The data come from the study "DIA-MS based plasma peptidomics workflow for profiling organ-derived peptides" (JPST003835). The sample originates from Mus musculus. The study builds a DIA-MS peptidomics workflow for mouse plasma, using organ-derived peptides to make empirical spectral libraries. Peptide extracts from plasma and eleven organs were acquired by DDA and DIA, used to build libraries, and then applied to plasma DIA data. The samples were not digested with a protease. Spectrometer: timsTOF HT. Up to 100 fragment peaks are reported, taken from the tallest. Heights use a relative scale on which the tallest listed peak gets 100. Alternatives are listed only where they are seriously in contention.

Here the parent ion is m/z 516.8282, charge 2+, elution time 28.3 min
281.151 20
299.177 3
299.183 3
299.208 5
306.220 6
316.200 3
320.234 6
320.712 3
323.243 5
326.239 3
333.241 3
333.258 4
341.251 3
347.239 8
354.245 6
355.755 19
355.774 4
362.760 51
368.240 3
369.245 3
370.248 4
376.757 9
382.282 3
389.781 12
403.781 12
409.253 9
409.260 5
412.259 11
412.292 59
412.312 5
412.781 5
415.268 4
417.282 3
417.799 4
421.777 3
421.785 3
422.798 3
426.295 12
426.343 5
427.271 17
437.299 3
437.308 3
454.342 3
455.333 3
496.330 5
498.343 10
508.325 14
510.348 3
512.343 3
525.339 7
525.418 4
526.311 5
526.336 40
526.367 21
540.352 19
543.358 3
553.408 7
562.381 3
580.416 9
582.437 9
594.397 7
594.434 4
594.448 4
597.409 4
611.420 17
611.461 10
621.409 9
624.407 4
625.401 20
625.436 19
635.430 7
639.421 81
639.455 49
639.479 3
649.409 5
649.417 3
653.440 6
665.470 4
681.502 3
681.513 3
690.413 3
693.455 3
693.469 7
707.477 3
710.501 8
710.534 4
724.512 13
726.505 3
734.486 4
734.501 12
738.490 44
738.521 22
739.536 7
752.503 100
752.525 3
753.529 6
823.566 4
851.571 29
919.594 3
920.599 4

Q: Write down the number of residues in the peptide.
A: A total of 9 residues.

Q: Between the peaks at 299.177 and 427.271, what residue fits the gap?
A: The gap is 128.094, which matches lysine (K), residue mass 128.095.

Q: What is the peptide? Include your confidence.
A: (ac)-AGKKVLIVY (near certain, 99%)

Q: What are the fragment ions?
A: 281.15 [y2] | 299.18 [b3] | 368.24 [b7-NH3(2+)] | 376.76 [b7(2+)] | 409.25 [b4-H2O] | 417.28 [b8-H2O(2+)] | 426.30 [b8(2+)] | 427.27 [b4] | 454.34 [internal-KVLI] | 498.34 [a5] | 508.33 [b5-H2O] | 526.34 [b5] | 621.41 [b6-H2O] | 639.42 [b6] | 724.51 [a7] | 734.49 [y6] | 752.50 [b7] | 851.57 [b8] | 919.59 [y8]